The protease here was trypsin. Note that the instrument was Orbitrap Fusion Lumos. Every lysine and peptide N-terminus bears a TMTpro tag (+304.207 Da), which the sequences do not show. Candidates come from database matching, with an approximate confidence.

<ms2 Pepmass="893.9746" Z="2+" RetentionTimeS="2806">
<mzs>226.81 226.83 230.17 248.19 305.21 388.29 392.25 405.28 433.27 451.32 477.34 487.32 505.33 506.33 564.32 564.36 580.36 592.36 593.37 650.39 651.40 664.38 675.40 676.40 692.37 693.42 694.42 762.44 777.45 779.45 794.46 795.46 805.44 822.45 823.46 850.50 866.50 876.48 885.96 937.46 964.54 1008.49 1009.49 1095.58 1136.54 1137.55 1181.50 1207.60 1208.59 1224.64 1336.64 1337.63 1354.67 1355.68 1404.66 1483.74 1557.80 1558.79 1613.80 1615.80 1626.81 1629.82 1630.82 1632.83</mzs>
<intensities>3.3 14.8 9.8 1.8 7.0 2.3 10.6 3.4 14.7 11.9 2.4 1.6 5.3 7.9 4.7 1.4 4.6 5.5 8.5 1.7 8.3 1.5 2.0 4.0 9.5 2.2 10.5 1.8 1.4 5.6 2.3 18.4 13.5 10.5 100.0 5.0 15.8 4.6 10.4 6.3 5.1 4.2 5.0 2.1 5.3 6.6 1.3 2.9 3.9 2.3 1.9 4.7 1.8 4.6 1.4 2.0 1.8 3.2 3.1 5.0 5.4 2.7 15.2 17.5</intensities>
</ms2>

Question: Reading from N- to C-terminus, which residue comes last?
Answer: Lysine (K).

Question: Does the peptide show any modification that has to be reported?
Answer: No, there is none to report.

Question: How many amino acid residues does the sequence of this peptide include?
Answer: Length: 10 residues.

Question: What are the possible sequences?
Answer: QMQMNAQAEK
Est. probability: 99%

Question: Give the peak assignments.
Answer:
451.32,y1
580.36,y2
651.40,y3
779.45,y4
850.50,y5
964.54,y6
1095.58,y7
1354.67,y9
433.27,b1
564.32,b2
692.37,b3
937.46,b5
1008.49,b6
1136.54,b7
1207.60,b8
1336.64,b9
762.44,y4-NH3
405.28,a1
664.38,a3
305.21,tag ion
1009.49,b6 isotope
1137.55,b7 isotope
1208.59,b8 isotope